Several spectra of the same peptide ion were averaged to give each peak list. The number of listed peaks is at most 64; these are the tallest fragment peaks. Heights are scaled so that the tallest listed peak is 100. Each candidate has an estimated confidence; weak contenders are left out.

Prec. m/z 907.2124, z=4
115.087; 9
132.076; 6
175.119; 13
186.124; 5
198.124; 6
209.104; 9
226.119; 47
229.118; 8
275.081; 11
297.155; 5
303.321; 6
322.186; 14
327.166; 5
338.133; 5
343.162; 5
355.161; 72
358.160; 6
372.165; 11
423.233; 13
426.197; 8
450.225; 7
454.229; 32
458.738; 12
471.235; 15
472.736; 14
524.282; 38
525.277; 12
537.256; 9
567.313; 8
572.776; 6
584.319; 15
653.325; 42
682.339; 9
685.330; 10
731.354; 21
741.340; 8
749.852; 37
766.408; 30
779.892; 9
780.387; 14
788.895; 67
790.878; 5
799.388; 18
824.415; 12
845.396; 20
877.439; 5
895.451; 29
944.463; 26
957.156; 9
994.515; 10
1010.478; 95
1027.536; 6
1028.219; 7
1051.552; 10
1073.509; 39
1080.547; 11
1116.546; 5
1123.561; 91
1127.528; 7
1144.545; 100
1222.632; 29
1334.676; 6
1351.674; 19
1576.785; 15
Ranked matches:
- NC[+57.0215]SLAVLNSGSLTDNSKELLSRFENFDINVLR	possible, 55%
What each peak is: [(175.12, "y1"), (275.08, "b2"), (994.52, "y26+++"), (1027.54, "y27+++")]

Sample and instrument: The sample under study is from Escherichia coli. Fragmented using HCD.